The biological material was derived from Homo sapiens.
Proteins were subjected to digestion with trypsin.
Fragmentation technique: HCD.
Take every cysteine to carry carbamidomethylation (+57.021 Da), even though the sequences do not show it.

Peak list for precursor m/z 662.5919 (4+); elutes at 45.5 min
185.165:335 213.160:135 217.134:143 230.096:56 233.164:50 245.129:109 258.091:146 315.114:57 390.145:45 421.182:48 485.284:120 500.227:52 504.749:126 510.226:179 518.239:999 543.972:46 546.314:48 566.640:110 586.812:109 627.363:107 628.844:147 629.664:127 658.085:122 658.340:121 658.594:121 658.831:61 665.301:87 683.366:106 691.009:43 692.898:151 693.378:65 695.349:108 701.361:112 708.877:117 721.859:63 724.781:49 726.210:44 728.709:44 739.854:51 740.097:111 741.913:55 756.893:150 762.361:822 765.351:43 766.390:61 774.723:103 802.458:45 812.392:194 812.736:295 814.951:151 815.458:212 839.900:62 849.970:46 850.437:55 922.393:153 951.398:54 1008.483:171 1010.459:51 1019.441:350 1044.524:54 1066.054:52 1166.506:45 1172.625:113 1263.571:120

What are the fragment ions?
m/z 421.18: y_4
m/z 518.24: y_5
m/z 665.30: y_6
m/z 762.36: y_7
m/z 922.39: y_8
m/z 1019.44: y_9
m/z 510.23: y_9^2
m/z 1166.51: y_10
m/z 1263.57: y_11
m/z 839.90: y_15^2
m/z 691.01: y_18^3
m/z 728.71: y_19^3
m/z 812.39: y_21^3
m/z 213.16: b_2
m/z 485.28: b_8^2
m/z 628.84: b_11^2
m/z 692.90: b_12^2
m/z 814.95: b_14^2
m/z 185.17: a_2
m/z 658.09: precursor-H2O^4
m/z 658.34: precursor-NH3^4
m/z 217.13: internal PF-CO
m/z 230.10: internal PC-CO
m/z 245.13: internal PF
m/z 258.09: internal PC
m/z 315.11: internal PGC
m/z 658.59: precursor-NH3^4+i
m/z 815.46: b_14^2+i

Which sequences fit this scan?
* LVNHIRVHTGEKPFPCPFPGCGK	almost certain, 99%